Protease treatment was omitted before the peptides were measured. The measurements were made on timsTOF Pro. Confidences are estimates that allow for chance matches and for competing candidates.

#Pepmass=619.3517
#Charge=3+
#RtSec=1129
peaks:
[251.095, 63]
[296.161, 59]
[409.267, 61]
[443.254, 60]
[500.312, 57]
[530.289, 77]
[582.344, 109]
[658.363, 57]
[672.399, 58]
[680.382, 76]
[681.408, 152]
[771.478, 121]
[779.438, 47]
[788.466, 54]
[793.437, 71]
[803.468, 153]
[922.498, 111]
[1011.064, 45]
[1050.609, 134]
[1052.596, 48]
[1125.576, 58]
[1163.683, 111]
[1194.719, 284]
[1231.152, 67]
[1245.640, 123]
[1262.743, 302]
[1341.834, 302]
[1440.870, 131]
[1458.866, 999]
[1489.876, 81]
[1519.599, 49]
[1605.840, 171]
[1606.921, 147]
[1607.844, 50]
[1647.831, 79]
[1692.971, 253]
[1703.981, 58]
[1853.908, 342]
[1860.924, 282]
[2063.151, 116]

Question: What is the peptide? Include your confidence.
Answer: YSFPVVIKNKTWKFV [0.99]

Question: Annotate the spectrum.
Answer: 251.095 -> b2, 582.344 -> y9^2+, 672.399 -> y11-18^2+, 680.382 -> y5, 681.408 -> y11^2+, 803.468 -> y13^2+, 922.498 -> y7, 1050.609 -> y8, 1163.683 -> y9, 1262.743 -> y10, 1440.870 -> y12-18, 1458.866 -> y12, 1692.971 -> y14

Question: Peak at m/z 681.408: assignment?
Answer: m/z 681.408 represents y11^2+, namely the last 11 residues (VVIKNKTWKFV), charge 2+.

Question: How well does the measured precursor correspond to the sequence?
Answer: Theoretical m/z = 619.3538, thus error = -3.4 ppm.

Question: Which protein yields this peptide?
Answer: Malate dehydrogenase, cytoplasmic (Mdh1, P14152), residues 286 to 300.